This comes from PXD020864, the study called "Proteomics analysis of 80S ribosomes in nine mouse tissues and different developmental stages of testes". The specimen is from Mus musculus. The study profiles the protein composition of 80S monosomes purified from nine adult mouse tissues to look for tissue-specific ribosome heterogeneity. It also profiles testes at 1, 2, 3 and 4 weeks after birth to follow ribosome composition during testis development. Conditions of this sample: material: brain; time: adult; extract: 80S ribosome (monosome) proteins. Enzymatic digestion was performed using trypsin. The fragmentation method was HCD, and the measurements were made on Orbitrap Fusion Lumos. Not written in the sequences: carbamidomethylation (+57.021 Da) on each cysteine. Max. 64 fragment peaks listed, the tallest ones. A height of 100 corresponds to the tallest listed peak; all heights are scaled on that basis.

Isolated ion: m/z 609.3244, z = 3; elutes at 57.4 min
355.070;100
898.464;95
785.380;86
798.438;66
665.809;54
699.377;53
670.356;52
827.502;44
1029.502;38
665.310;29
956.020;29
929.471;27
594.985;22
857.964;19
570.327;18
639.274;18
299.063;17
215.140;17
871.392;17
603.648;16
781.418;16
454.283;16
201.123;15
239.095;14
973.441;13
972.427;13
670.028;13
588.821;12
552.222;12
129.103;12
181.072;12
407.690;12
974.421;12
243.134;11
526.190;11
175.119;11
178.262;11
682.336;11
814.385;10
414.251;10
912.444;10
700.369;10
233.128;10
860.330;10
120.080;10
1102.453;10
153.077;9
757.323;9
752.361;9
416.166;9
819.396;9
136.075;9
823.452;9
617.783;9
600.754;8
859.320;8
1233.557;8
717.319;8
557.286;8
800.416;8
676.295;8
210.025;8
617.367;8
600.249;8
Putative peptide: DLKLNNVMLN(deam)SEGHIK
P(correct): 60%
Other possibilities: DLKLNN(deam)VMLNSEGHIK [10%]; DLKLN(deam)NVMLNSEGHIK [5%]
The site of the modification is ambiguous.
Precursor neutral mass: 1824.951 Da
Fragment annotation for the first candidate: {"y1-H2O": 129.103, "a2": 201.123, "y4": 454.283, "p-NH3^3+": 603.648, "y6": 670.356, "y7": 785.380, "y8": 898.464, "y9": 1029.502}